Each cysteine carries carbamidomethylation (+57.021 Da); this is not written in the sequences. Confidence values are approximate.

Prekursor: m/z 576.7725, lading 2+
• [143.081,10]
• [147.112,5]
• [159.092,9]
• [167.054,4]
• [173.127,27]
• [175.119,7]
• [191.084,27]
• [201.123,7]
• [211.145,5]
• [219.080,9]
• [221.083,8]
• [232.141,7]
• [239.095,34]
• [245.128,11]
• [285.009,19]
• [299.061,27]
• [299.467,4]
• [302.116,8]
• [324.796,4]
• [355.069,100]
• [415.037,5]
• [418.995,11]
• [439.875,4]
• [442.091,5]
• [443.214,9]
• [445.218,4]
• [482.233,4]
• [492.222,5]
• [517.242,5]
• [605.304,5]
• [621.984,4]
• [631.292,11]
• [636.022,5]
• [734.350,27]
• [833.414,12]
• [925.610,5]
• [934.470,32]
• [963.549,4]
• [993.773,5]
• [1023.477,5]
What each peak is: y1 (175.119); y2 (232.141); y4 (492.222); y5 (605.304); y6 (734.350); y7 (833.414); y8 (934.470); b2 (219.080); b3-H2O (302.116); a2 (191.084)
Candidate: SMTVEIMEGR
How sure: almost certain, 99%
Mods: none
Formula: C46H81N13O17S2
Monoisotopic mass: 1151.5315 Da
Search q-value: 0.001
Protein: Succinate dehydrogenase [ubiquinone] flavoprotein subunit, mitochondrial (sdha-1, Q09508)
Observed mass: 1151.530 Da
Residues the ladder does not order: S1-M2, M7-E8

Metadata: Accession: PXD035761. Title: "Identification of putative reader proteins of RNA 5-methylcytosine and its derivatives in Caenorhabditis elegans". Sample organism: Caenorhabditis elegans. Conditions of this sample: material: whole worm lysate, RNA bait pulldown; time: gravid adult; medium: NGM plates with E. coli HB101. The proteins underwent trypsin digestion. Spectra from Q Exactive. The peak lists were processed by MaxQuant, which moves fragments of known charge to their 1+ m/z.